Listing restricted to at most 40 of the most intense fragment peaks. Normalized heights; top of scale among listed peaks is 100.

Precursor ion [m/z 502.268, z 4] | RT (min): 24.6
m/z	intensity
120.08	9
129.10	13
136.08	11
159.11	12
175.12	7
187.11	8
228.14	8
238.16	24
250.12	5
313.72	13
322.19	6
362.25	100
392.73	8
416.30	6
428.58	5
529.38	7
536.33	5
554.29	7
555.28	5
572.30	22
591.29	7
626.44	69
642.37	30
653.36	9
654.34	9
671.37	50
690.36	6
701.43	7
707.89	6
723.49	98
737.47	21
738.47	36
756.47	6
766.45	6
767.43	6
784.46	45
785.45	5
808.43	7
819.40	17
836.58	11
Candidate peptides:
1) LNYSNMPDEKIVEGIKR	probable
Modifications: none
Formula: C87H144N24O28S
Explained intensity: 13%
Protein match: Aminotransferase (Subgroup I) (MMP0096, Q6M122)
Precursor neutral mass: 2005.043 Da
Interpreted peaks: Imm-Y at 136.08, y1 at 175.12, b2 at 228.14, y3 at 416.30, y11(3+) at 428.58, y9(2+) at 536.33, y11(2+) at 642.37, y6 at 701.43, y12(2+) at 707.89, y14(2+) at 808.43
Looks chimeric with: KLENSVLPPLLKR (3+, m/z 502.98): y4 at 529.38, b5 at 572.30, y5 at 626.44, b6 at 671.37, y6 at 723.49, b7 at 784.46, y7 at 836.58

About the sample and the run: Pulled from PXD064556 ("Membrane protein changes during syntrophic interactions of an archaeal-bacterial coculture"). Species listed for the study: Nitratidesulfovibrio vulgaris str. Hildenborough and Methanococcus maripaludis S2. Proteolysis was carried out with trypsin. Spectra from Orbitrap Exploris 480, fragmentation method HCD.